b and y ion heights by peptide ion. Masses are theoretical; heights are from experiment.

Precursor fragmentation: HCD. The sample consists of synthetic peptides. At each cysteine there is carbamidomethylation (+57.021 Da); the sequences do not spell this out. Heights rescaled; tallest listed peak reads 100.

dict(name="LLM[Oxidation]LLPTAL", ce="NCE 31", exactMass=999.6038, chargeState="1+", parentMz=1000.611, mz_values=[374.211,487.295,401.239,600.379,227.175,514.324,304.187,203.139], intensity_values=[100.00,53.81,27.56,9.64,7.07,4.41,2.68,1.59], ion=["b3","b4","y4","b5","b2","y5","y3","y2"])

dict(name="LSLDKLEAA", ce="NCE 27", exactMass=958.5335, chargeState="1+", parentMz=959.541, mz_values=[670.413,799.456,870.493,557.329,429.234,531.314,646.341,759.425,201.123], intensity_values=[100.00,94.14,83.40,35.42,29.10,16.91,11.18,7.63,6.64], ion=["b6","b7","b8","b5","b4","y5","y6","y7","b2"])

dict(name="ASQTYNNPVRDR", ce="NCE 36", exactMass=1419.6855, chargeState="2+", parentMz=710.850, mz_values=[175.119,1246.581,388.183,290.146,675.331,567.786,631.815,642.368,517.262,159.076,287.135,378.709,1131.554,870.454,435.731,1033.517,1134.565,756.411,779.332,551.246,665.289], intensity_values=[100.00,54.30,20.76,18.84,18.54,11.86,11.53,11.33,9.43,7.91,6.98,6.73,6.67,6.07,5.68,5.42,5.18,4.43,4.01,2.27,2.07], ion=["y1","b11","b4","y2","y11++","y9++","y10++","y5","y8++","b2","b3","y6++","b10","y7","y7++","y8","y9","y6","b7","b5","b6"])

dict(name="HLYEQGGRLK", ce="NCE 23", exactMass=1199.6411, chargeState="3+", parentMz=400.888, mz_values=[530.341,543.256,251.150,475.756,414.214,532.298,147.113,473.319,658.399,329.703,265.674,336.161,527.775,671.315,272.132,471.233,787.442], intensity_values=[100.00,62.26,37.65,36.65,36.38,34.35,25.54,17.03,14.98,12.70,9.32,5.48,5.13,4.44,4.17,3.98,3.79], ion=["y5","b4","b2","y8++","b3","y9++","y1","y4","y6","y6++","y5++","b5++","b9++","b5","b4++","b8++","y7"])